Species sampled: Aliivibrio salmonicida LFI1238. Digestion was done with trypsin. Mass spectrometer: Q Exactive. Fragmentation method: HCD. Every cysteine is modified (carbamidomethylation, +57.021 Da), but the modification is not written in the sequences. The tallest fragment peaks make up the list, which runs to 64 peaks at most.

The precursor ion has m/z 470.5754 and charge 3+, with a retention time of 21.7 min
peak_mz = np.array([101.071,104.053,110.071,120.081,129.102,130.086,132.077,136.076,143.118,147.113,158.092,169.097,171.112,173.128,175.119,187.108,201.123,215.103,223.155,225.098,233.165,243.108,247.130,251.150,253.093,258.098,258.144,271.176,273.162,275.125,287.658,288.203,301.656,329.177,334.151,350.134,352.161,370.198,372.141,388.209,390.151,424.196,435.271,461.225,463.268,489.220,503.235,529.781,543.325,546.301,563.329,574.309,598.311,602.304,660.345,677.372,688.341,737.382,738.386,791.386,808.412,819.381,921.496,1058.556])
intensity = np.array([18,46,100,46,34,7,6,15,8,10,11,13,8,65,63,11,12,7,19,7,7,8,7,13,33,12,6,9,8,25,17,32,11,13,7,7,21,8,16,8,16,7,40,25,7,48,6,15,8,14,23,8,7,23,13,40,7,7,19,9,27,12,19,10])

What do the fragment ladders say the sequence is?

For the precursor at m/z 470.5754 in charge state 3+, the neutral mass is 1408.704 Da.

Series: y; read from: C-terminus; start: water plus a proton (19.018):
y1 175.119: +156.101 = R
y2 288.203: +113.084 = L/I
y3 435.271: +147.068 = F
y4 563.329: +128.058 = Q
y5 677.372: +114.043 = N
y6 808.412: +131.040 = M
y7 921.496: +113.084 = L/I
y8 1058.556: +137.060 = H
From the last y ion to the intact peptide (MH+): 351.16 = a gap of unknown composition

With a proton (1.007) as the starting point, the b ladder from the N-terminus reads:
b2 215.103: +214.096 = a gap consistent with D + V
b3 352.161: +137.058 = H
b4 489.220: +137.059 = H
b5 602.304: +113.084 = L/I

That gives [214.096 Da]HHLMNQFLR; these steps do not settle the rest. L = Leu or Ile.

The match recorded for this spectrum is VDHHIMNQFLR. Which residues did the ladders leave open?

- VD: calculated 214.095, observed 214.096
Total: 1408.703 Da calculated, 1408.704 Da from the precursor.

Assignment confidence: very high
Interpreted peaks: 175.12 (y1); 288.20 (y2); 435.27 (y3); 563.33 (y4); 677.37 (y5); 808.41 (y6); 921.50 (y7); 1058.56 (y8); 529.78 (y8^2); 598.31 (y9^2); 215.10 (b2); 352.16 (b3); 489.22 (b4); 602.30 (b5); 301.66 (b5^2); 424.20 (b7^2); 158.09 (y1-NH3); 271.18 (y2-NH3); 546.30 (y4-NH3); 660.35 (y5-NH3); 791.39 (y6-NH3); 334.15 (b3-H2O); 187.11 (a2); 461.23 (a4); 574.31 (a5); 223.16 (int. HI-CO); 225.10 (int. DH-CO); 243.11 (int. NQ); 247.13 (int. HH-CO); 251.15 (int. HI); 253.09 (int. DH); 275.13 (int. HH); 388.21 (int. HHI); 390.15 (int. DHH); 503.24 (int. DHHI); 101.07 (imm Q); 104.05 (imm M); 110.07 (imm H); 120.08 (imm F)